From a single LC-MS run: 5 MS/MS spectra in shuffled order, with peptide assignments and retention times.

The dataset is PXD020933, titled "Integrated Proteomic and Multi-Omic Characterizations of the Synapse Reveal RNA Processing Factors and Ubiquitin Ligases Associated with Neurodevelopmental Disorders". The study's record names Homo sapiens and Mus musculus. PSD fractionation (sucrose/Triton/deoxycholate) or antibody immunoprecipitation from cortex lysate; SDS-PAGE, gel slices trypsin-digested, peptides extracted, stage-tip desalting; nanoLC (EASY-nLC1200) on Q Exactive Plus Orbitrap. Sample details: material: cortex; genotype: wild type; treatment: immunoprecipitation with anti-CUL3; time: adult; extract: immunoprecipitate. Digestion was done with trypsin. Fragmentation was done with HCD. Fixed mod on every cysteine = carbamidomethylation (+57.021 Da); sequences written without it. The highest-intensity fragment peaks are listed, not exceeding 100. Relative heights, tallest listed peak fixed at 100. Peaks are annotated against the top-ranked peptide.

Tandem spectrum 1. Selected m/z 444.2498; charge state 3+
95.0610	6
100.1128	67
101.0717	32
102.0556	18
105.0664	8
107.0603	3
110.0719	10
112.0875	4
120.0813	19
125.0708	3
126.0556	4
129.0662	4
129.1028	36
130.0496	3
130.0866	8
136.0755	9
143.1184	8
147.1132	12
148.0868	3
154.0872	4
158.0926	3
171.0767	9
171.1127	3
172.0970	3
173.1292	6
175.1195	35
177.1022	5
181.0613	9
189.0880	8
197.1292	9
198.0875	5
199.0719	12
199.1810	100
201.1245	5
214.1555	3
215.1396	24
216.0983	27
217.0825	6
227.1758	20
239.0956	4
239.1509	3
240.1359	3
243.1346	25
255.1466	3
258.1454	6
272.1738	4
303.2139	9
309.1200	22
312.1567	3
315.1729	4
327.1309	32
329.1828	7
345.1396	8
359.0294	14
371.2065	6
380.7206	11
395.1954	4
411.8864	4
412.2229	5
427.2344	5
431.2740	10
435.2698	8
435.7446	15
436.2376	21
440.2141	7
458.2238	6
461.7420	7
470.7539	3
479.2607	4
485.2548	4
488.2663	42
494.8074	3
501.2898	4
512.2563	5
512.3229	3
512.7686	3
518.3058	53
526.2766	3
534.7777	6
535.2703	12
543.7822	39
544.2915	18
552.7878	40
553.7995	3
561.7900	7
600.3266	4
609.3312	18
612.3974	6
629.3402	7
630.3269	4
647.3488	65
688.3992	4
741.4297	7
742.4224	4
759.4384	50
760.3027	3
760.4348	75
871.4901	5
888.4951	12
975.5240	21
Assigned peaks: 175.1195 (y1) | 303.2139 (y2) | 431.2740 (y3) | 518.3058 (y4) | 647.3488 (y5) | 760.4348 (y6) | 380.7206 (y6^2) | 888.4951 (y7) | 975.5240 (y8) | 488.2663 (y8^2) | 552.7878 (y9^2) | 609.3312 (y10^2) | 227.1758 (b2) | 158.0926 (y1-17) | 629.3402 (y5-18) | 630.3269 (y5-17) | 315.1729 (y5-18^2) | 742.4224 (y6-18) | 435.7446 (y7-18^2) | 436.2376 (y7-17^2) | 479.2607 (y8-18^2) | 543.7822 (y9-18^2) | 600.3266 (y10-18^2) | 199.1810 (a2) | 189.0880 (int ES-28) | 198.0875 (int SQ-18) | 199.0719 (int ES-18) | 215.1396 (int LE-28) | 216.0983 (int SQ) | 217.0825 (int ES) | 243.1346 (int LE) | 327.1309 (int ESQ-18) | 329.1828 (int SQL) | 345.1396 (int ESQ) | 458.2238 (int LESQ) | 101.0717 (imm. Q) | 102.0556 (imm. E) | 112.0875 (imm. R-17)
Proposed peptide: LLESQLQ(deam)SQKR
Match confidence: 0.99
RT: 35.3 min

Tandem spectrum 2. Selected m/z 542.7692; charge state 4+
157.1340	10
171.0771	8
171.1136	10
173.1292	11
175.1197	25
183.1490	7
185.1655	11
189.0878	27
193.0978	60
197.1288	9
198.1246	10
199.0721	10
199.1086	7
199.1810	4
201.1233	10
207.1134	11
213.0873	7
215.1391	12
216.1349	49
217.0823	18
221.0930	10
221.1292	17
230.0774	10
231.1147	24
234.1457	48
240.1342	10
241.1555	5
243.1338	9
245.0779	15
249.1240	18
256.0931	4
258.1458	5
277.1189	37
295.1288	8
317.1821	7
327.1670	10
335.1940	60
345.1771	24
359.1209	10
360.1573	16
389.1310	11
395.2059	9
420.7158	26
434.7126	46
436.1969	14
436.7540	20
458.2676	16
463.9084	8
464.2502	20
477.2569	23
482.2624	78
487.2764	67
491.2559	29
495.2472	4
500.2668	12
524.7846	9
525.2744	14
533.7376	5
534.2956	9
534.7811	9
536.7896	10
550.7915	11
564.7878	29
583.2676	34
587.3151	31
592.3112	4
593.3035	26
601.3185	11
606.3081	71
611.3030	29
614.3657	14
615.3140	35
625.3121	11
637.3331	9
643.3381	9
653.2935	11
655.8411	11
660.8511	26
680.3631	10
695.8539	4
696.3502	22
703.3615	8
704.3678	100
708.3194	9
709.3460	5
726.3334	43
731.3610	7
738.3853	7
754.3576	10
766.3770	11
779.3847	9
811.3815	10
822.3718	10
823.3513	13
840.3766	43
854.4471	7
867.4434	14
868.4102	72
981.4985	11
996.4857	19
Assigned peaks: 234.1457 (y2) | 335.1940 (y3) | 482.2624 (y4) | 611.3030 (y5) | 726.3334 (y6) | 840.3766 (y7) | 216.1349 (b2) | 345.1771 (b3) | 458.2676 (b4) | 731.3610 (b7) | 434.7126 (b8^2) | 981.4985 (b9) | 491.2559 (b9^2) | 564.7878 (b10^2) | 615.3140 (b11^2) | 779.3847 (b14^2) | 464.2502 (y4-18) | 708.3194 (y6-18) | 822.3718 (y7-18) | 823.3513 (y7-17) | 198.1246 (b2-18) | 199.1086 (b2-17) | 327.1670 (b3-18) | 606.3081 (b11-18^2) | 655.8411 (b12-18^2) | 317.1821 (a3) | 703.3615 (a7) | 171.0771 (int TS-18) | 173.1292 (int TV-28) | 189.0878 (int TS) | 199.0721 (int ES-18) | 201.1233 (int TV) | 215.1391 (int EI-28) | 217.0823 (int ES) | 221.1292 (int FT-28) | 230.0774 (int ND) | 231.1147 (int FT-18) | 240.1342 (int KE-18) | 243.1338 (int EI) | 245.0779 (int DQ(deam)) | 249.1240 (int FT) | 258.1458 (int KE) | 277.1189 (int Q(deam)F) | 359.1209 (int NDQ(deam)) | 395.2059 (int SGHI)
Proposed peptide: SKEIESGHIFTVNDQ(deam)FTSK
Match confidence: 0.99
RT: 56.2 min

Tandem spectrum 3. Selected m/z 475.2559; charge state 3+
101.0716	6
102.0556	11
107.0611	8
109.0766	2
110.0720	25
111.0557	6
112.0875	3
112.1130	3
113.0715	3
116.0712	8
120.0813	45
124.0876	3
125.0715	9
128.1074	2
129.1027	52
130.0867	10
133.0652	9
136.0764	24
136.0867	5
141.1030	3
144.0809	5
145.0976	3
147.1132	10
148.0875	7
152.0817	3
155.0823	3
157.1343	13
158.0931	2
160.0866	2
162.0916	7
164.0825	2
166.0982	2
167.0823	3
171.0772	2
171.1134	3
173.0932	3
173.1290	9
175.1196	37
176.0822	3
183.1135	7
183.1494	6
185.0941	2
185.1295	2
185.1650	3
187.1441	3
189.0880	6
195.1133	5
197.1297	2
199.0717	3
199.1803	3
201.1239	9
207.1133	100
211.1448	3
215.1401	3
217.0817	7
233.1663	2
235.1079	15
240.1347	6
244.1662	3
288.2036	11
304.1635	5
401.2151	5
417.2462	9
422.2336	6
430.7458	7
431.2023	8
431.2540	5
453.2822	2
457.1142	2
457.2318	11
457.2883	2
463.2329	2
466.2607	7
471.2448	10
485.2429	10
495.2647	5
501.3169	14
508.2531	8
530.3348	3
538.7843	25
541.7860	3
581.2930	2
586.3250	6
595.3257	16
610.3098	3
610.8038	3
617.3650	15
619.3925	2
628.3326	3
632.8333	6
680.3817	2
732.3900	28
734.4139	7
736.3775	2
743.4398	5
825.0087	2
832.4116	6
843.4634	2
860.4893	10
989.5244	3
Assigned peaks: 175.1196 (y1) | 304.1635 (y2) | 417.2462 (y3) | 530.3348 (y4) | 617.3650 (y5) | 732.3900 (y6) | 860.4893 (y7) | 430.7458 (y7^2) | 989.5244 (y8) | 495.2647 (y8^2) | 538.7843 (y9^2) | 595.3257 (y10^2) | 235.1079 (b2) | 158.0931 (y1-17) | 843.4634 (y7-17) | 422.2336 (y7-17^2) | 586.3250 (y10-18^2) | 207.1133 (a2) | 173.1290 (int LS-28) | 183.1135 (int LS-18) | 189.0880 (int SE-28) | 199.0717 (int SE-18) | 201.1239 (int LS) | 217.0817 (int SE) | 102.0556 (imm. E) | 112.0875 (imm. R-17) | 120.0813 (imm. F)
Proposed peptide: SFLSEKDSLLQ(deam)R
Match confidence: 0.99
RT: 60.6 min

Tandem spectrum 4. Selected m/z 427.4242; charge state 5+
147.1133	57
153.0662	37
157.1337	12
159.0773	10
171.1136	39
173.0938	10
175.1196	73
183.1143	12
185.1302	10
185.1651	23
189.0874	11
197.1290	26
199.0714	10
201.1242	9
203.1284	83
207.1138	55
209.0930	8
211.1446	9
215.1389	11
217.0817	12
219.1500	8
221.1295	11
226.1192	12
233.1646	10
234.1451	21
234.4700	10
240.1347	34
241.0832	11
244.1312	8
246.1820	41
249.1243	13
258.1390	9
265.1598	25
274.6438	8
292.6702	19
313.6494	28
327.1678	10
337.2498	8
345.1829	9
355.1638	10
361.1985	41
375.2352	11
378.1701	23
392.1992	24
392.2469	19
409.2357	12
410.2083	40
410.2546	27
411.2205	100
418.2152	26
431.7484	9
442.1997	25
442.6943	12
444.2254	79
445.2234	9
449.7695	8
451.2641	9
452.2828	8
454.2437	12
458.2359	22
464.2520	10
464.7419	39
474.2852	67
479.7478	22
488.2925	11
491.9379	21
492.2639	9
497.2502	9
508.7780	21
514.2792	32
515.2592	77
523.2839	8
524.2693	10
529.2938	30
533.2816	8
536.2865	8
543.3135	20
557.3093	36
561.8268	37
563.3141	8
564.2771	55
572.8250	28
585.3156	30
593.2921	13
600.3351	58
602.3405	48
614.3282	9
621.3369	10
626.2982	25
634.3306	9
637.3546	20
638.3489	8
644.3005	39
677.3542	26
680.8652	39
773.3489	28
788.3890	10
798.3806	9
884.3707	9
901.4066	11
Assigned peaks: 147.1133 (y1) | 234.1451 (y2) | 458.2359 (y4) | 515.2592 (y5) | 644.3005 (y6) | 773.3489 (y7) | 901.4066 (y8) | 621.3369 (y11^2) | 173.0938 (b2) | 497.2502 (y5-18) | 249.1243 (y5-18^2) | 626.2982 (y6-18) | 313.6494 (y6-18^2) | 378.1701 (y7-18^2) | 884.3707 (y8-17) | 442.1997 (y8-18^2) | 442.6943 (y8-17^2)
Proposed peptide: ATDKTFVEKLVQEQ(deam)GSHSK
Match confidence: 0.98
RT: 52.0 min

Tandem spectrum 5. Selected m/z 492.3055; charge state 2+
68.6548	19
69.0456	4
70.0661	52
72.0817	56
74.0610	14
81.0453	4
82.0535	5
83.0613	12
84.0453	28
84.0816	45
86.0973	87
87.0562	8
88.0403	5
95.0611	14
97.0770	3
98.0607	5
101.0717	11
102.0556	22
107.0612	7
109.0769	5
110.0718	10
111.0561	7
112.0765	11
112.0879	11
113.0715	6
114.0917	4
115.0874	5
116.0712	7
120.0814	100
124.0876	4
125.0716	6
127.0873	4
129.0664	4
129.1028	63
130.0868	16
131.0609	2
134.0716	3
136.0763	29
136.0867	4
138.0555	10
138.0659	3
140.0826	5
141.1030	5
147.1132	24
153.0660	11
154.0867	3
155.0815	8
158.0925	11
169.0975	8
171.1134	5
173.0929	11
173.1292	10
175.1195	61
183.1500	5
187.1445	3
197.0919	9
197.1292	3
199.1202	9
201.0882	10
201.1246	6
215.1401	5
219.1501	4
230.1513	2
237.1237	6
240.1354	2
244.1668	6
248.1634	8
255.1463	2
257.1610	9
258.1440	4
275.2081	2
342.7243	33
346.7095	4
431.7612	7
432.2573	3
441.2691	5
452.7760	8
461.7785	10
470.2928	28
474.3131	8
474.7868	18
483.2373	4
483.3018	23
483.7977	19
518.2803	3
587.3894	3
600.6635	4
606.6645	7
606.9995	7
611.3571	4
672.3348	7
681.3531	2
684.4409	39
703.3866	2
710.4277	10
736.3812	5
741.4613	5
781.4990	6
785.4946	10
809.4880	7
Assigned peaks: 175.1195 (y1) | 587.3894 (y5) | 684.4409 (y6) | 342.7243 (y6^2) | 785.4946 (y7) | 199.1202 (b1) | 611.3571 (b5) | 710.4277 (b6) | 809.4880 (b7) | 158.0925 (y1-17) | 257.1610 (y2-17) | 346.7095 (b6-18^2) | 781.4990 (a7) | 483.3018 (precursor-18^2) | 483.7977 (precursor-17^2) | 70.0661 (imm. P) | 72.0817 (imm. V) | 74.0610 (imm. T) | 86.0973 (imm. L/I) | 112.0879 (imm. R-17)
Proposed peptide: (ac)-RTPITVVR
Match confidence: 0.85
RT: 42.5 min